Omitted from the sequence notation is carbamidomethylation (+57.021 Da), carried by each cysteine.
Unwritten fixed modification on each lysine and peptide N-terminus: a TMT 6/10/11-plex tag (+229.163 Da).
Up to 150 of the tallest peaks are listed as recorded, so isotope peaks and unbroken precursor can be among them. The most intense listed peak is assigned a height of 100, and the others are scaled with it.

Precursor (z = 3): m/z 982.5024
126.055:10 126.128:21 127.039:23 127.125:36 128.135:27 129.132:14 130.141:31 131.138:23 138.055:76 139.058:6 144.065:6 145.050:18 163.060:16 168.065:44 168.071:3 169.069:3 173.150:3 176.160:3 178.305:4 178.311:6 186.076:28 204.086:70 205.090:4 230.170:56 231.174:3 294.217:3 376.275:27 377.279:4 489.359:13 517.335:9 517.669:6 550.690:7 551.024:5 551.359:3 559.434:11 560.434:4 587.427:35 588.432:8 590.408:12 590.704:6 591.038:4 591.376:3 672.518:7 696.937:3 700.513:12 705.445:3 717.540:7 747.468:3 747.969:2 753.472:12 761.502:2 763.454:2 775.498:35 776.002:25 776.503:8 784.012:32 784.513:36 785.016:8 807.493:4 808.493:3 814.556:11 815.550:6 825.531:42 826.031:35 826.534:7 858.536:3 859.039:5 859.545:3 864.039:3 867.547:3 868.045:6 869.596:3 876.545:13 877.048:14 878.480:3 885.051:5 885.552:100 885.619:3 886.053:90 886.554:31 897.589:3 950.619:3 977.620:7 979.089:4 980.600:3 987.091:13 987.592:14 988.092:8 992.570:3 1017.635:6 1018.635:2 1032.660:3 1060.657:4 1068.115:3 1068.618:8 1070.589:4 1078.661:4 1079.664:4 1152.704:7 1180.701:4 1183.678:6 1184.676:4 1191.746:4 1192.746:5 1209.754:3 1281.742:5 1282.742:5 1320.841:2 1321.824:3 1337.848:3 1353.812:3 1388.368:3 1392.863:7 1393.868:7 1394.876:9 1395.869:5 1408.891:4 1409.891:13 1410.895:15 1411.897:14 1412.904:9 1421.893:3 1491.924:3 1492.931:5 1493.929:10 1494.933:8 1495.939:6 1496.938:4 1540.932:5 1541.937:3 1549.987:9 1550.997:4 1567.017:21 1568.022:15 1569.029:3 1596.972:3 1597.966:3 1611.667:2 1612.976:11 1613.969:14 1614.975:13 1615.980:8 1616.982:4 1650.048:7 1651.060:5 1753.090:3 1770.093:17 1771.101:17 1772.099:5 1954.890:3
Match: KLN(+1378.48)YTLK 0.90
Calculated mass: 2944.4870 Da
Precursor mass error: -0.6 ppm
Share of listed intensity explained: 62%
Bond coverage: 6 of 6
Source protein: Aminopeptidase N (Anpep, P97449)
Location: 126-132
Taxon: Mus musculus
Neutral mass: 2944.485 Da
Residues the ladder does not order: none
Annotated peaks: [(126.128, "tag reporter"), (127.125, "tag reporter"), (128.135, "tag reporter"), (129.132, "tag reporter"), (130.141, "tag reporter"), (131.138, "tag reporter"), (138.055, "HexNAc fragment oxonium"), (139.058, "HexNAc fragment oxonium isotope"), (144.065, "HexNAc fragment oxonium"), (168.065, "HexNAc-2H2O oxonium"), (169.069, "HexNAc-2H2O oxonium isotope"), (186.076, "HexNAc-H2O oxonium"), (204.086, "HexNAc oxonium"), (205.090, "HexNAc oxonium isotope"), (230.170, "tag ion"), (231.174, "tag ion isotope"), (294.217, "b1++"), (376.275, "y1"), (377.279, "y1 isotope"), (489.359, "y2"), (559.434, "a1"), (560.434, "a1 isotope"), (587.427, "b1"), (588.432, "b1 isotope"), (590.408, "y3"), (590.704, "Y1+++"), (591.038, "Y1+++ isotope"), (591.376, "Y1+++ 2nd isotope"), (672.518, "a2"), (700.513, "b2"), (753.472, "y4"), (784.012, "Y0++"), (784.513, "Y0++ isotope"), (785.016, "Y0++ 2nd isotope"), (814.556, "b3"), (885.552, "Y1++"), (886.053, "Y1++ isotope"), (886.554, "Y1++ 2nd isotope"), (977.620, "b4"), (980.600, "y6"), (987.091, "Y2++"), (987.592, "Y2++ isotope"), (988.092, "Y2++ 2nd isotope"), (1060.657, "b5-H2O"), (1068.115, "Y3++"), (1078.661, "b5"), (1079.664, "b5 isotope"), (1191.746, "b6"), (1192.746, "b6 isotope"), (1567.017, "Y0"), (1568.022, "Y0 isotope"), (1569.029, "Y0 2nd isotope"), (1770.093, "Y1"), (1771.101, "Y1 isotope"), (1772.099, "Y1 2nd isotope")]

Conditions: Taxonomy: Mus musculus. Experimental condition: material: jejunal tissue. Cleaved with trypsin. The spectra come from Orbitrap Fusion Lumos, and fragmentation was by HCD.